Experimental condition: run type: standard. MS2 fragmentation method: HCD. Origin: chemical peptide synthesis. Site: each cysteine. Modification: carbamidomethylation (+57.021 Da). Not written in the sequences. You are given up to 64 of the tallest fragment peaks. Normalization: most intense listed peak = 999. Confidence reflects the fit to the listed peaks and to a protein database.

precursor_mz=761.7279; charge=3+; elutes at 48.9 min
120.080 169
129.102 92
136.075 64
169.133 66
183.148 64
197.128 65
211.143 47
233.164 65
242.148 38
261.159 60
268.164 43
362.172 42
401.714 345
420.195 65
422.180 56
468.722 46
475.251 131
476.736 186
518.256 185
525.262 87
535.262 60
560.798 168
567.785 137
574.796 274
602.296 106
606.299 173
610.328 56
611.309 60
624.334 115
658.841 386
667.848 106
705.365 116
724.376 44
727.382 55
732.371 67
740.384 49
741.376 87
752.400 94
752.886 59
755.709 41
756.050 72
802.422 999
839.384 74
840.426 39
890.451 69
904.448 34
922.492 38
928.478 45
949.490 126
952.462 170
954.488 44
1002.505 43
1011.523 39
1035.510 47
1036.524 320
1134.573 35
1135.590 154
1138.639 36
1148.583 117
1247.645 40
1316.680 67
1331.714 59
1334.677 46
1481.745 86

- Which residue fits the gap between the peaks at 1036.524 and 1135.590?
  A residue mass of 99.068, that of valine (V), matches the observed gap of 99.066.

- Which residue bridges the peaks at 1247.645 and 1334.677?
  The interval measures 87.032 and matches serine (S), residue mass 87.032.

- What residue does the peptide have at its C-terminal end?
  Arginine (R).

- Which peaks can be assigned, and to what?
  422.180 is y3, 535.262 is y4, 606.299 is y5, 705.365 is y6, 802.422 is y7, 401.714 is y7^2, 949.490 is y8, 475.251 is y8^2, 1036.524 is y9, 1135.590 is y10, 1331.714 is y12, 928.478 is y17^2, 211.143 is b2, 268.164 is b3, 952.462 is b9, 476.736 is b9^2, 525.262 is b10^2, 1148.583 is b11, 574.796 is b11^2, 1247.645 is b12, 624.334 is b12^2, 1334.677 is b13, 667.848 is b13^2, 1481.745 is b14, 741.376 is b14^2, 1316.680 is b13-H2O, 658.841 is b13-H2O^2, 732.371 is b14-H2O^2, 922.492 is b18-H2O^2, 183.148 is a2, 756.050 is precursor-NH3^3, 169.133 is int. PV-CO, 197.128 is int. PV, 120.080 is F immonium

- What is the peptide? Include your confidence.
  LPGCPRGVDPVVSFPVALSCR, probability 0.99

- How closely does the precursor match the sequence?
  The deviation from the calculated m/z of 761.7294 is -2.0 ppm.